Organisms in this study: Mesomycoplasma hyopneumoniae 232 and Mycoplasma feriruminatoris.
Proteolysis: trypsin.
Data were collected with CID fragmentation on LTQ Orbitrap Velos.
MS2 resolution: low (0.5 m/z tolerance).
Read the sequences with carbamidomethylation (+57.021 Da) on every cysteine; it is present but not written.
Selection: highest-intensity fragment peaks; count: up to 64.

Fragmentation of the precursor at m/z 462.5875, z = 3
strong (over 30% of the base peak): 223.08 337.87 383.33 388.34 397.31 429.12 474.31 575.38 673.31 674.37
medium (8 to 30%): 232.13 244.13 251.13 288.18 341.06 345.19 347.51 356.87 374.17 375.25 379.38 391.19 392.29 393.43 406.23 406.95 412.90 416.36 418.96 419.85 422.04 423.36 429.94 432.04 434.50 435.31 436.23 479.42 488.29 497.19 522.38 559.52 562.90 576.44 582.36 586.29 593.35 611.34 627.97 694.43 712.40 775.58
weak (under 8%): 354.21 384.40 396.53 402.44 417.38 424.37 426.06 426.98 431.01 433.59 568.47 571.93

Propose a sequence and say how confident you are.
* IHTSTATVTVMPK: 99%

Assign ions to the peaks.
a2 = 223.08; y2 = 244.13; b2 = 251.13; y6 2+ = 337.87; b7 2+ = 356.87; y3 = 375.25; y7 2+ = 388.34; b8-H2O 2+ = 397.31; b8 2+ = 406.23; y4 = 474.31; y11 2+ = 568.47; b11 2+ = 571.93; y5 = 575.38; y5 iso1 = 576.44; b6-H2O = 593.35; b6 = 611.34; b7 = 712.40

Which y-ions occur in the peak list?
y2, y3, y4, y5, y6, y7 and y11.

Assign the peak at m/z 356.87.
The ion b7 2+ gives the peak at m/z 356.87; it corresponds to the first 7 residues (IHTSTAT), charge 2+.

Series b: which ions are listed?
b2, b6, b7, b8 and b11.

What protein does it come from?
Peptide chain release factor 1 (prfA, Q601F9, Mesomycoplasma hyopneumoniae), residues 199 to 211.